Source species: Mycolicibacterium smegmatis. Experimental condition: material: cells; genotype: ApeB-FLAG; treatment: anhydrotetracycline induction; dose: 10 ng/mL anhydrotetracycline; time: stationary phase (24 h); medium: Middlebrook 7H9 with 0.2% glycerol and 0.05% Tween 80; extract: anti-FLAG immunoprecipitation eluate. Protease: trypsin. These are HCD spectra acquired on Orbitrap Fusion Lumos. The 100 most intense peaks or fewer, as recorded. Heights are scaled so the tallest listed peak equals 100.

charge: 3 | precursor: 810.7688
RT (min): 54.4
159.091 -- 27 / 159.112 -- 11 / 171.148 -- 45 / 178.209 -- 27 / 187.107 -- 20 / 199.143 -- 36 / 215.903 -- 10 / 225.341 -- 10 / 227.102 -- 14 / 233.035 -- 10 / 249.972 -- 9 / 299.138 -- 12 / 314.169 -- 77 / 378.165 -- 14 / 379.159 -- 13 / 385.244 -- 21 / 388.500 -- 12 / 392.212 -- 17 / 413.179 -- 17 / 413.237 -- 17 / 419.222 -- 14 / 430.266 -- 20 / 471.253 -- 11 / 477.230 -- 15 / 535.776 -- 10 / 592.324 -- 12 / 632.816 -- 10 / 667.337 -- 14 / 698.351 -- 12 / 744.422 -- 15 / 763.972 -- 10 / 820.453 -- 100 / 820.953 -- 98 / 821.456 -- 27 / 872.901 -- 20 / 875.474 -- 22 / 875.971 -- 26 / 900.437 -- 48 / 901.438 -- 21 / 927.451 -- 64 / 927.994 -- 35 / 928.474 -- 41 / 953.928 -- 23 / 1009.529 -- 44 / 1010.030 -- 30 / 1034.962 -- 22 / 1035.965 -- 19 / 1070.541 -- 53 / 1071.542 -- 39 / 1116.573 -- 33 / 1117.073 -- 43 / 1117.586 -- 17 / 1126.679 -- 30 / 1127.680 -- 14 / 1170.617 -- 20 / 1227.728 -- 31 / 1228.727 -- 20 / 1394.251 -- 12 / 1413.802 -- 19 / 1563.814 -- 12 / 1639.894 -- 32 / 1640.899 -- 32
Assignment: VVDVYSQPEWTALVVAKDSPVK (0.90)
Modified residues: none | Chemical formula: C112H176N26O34 | Monoisotopic mass: 2429.2842 Da | Error: +0.1 ppm | Matched intensity: 61% | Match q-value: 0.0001 | Taxon: Mycolicibacterium smegmatis
Fragment ions: y4 = 430.266 | y7 = 744.422 | y11 = 1126.679 | y12 = 1227.728 | y13 = 1413.802 | y15 = 1639.894 | y15(2+) = 820.453 | y17(2+) = 927.994 | y18(2+) = 1009.529 | y20(2+) = 1116.573 | b2 = 199.143 | b3 = 314.169 | b4 = 413.237 | y16-H2O(2+) = 875.474 | y16-NH3(2+) = 875.971 | a2 = 171.148 | a4 = 385.244 | internal PE = 227.102 | internal DVY = 378.165 | internal YSQ = 379.159 | internal PEW = 413.179 | internal VDVY = 477.230 | internal PEWTAL = 698.351 | immonium W = 159.091 | y15(2+) M+1 = 820.953 | y15(2+) M+2 = 821.456 | y18(2+) M+1 = 1010.030 | y20(2+) M+1 = 1117.073 | y11 M+1 = 1127.680 | y12 M+1 = 1228.727 | y15 M+1 = 1640.899